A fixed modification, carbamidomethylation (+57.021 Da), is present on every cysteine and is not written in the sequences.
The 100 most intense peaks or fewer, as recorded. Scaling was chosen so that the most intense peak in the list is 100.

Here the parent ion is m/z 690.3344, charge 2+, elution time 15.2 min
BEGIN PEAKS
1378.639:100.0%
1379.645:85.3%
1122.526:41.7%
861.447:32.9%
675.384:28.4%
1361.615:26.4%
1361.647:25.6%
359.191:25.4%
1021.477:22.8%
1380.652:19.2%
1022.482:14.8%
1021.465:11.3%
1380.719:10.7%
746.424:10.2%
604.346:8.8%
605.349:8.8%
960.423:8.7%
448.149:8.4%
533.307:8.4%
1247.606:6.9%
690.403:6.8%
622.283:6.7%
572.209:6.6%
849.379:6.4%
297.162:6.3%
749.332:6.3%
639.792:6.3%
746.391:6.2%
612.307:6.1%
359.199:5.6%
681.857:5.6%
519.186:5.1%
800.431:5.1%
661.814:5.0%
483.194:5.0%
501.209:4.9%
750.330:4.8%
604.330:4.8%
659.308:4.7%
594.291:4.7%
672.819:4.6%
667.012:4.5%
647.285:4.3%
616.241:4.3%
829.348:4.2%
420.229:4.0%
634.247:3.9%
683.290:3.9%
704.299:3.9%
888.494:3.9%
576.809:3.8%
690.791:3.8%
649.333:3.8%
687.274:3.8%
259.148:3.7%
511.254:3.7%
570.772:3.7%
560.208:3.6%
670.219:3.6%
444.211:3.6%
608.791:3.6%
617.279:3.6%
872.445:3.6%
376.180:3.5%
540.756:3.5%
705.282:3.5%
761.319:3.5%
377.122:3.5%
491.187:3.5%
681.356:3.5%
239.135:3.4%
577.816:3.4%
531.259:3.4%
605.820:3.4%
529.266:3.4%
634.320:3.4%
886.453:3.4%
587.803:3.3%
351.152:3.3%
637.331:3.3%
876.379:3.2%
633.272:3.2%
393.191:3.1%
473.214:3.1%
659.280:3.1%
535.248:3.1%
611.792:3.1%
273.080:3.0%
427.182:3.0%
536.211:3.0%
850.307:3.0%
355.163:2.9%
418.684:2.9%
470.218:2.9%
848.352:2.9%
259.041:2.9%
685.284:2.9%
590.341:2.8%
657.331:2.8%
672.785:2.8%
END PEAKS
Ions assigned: y3 +CLK at 420.23 | y4 +L at 533.31 | y5 +A at 604.35 | y6 +A at 675.38 | y7 +A at 746.42 | y8 +D at 861.45 | y9 +C at 1021.48 | y10 +T at 1122.53 | b4 at 359.19 | b6 +CD at 634.25 | b7 +A at 705.28 | b5-H2O at 501.21 | b6-H2O at 616.24 | b7-H2O at 687.27 | b9-H2O at 829.35 | internal TCDA at 448.15 | y9 13C at 1022.48
Potential peptides:
- GTVTCDAAALCLK (99%)
Molecular formula: C56H98N16O20S2 | Calculated mass: 1378.6585 Da | Precursor mass error: -3.1 ppm | Explained intensity: 28% | Cleavages seen: 8 of 12 | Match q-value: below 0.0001 | Protein's organism: Akkermansia muciniphila | Order taken from the database: G1-V3, C11-K13

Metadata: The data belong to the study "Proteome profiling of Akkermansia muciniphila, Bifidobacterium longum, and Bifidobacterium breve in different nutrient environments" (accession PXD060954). The sample was obtained from Akkermansia muciniphila ATCC BAA-835. Sample conditions: strain: ATCC BAA-835; treatment: monoculture; medium: BHI base medium; material: cell pellet; time: 24 h. Proteins were proteolysed with trypsin. Instrument = timsTOF Pro.